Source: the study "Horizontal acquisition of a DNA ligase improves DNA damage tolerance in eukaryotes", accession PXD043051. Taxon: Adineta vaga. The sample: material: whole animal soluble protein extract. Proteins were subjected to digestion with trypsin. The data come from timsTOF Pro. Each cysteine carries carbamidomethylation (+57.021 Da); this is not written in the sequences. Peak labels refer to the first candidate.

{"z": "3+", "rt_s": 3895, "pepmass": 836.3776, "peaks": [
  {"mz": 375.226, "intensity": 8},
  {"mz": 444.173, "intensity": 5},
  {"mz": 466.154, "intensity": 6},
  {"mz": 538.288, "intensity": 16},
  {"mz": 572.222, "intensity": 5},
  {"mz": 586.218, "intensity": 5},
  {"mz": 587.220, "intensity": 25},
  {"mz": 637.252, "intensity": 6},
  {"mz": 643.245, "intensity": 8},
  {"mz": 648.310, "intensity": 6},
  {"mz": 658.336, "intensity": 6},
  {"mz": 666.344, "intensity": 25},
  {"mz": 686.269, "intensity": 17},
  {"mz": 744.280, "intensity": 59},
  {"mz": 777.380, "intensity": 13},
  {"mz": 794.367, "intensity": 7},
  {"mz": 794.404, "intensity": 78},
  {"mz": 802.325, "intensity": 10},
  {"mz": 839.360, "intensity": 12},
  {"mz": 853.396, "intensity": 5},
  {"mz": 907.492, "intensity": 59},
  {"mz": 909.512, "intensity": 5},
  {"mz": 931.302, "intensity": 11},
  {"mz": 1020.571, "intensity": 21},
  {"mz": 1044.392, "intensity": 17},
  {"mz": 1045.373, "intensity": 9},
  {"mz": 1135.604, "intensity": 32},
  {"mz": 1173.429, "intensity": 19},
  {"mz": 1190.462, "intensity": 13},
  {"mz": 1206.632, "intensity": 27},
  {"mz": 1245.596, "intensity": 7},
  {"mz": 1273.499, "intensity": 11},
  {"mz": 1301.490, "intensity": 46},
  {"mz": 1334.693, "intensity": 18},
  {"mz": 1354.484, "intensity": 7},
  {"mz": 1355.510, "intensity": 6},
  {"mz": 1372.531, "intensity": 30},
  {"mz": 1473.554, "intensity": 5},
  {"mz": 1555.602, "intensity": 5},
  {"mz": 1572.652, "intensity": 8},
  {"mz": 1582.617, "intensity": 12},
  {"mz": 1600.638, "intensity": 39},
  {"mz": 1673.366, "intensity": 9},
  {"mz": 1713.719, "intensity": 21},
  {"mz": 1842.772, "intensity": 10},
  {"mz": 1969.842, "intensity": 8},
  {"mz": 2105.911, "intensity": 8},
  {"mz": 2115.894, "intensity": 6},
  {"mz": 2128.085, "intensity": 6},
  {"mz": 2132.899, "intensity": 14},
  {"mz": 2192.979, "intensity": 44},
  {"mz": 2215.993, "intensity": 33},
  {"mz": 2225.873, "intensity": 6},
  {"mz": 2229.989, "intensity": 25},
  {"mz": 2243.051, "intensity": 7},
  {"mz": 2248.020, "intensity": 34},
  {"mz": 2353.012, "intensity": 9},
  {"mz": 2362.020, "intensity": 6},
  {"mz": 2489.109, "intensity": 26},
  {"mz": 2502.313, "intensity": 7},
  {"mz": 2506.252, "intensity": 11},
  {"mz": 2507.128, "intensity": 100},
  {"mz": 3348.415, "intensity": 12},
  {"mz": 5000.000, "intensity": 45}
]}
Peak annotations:
| m/z | ion |
|---|---|
| 2507.128 | precursor |
| 794.404 | y6 |
| 744.280 | b13++ |
| 907.492 | y7 |
| 1301.490 | b11 |
| 1600.638 | b14 |
| 2248.020 | y19 |
| 1135.604 | y9 |
| 1372.531 | b12 |
| 1206.632 | y10 |
| 587.220 | b10++ |
| 2229.989 | y19-H2O |
| 666.344 | y5 |
| 1020.571 | y8 |
| 1713.719 | b15 |
| 1173.429 | b10 |
| 1334.693 | y11 |
| 1044.392 | b9 |
| 538.288 | y4 |
| 2132.899 | b18 |
| 777.380 | y6-NH3 |
| 1582.617 | b14-H2O |
| 1273.499 | a11 |
| 931.302 | b8 |
| 375.226 | y3 |
| 1572.652 | a14 |
| 1969.842 | b17 |
| 466.154 | b8++ |
| 1355.510 | b12-NH3 |
| 2115.894 | b18-NH3 |
| 444.173 | internal EQAD |
Interpretation: CVDDGHCSLEQADLIQQYVEK, probability 99%
Modifications: only the fixed ones
Elemental formula: C104H163N29O39S2
Theoretical neutral mass: 2506.1104 Da
Error: +0.2 ppm
Explained intensity: 68%
Observed mass: 2506.111 Da
Residues whose order the peaks leave open: C1-V2, D3-S8, V19-K21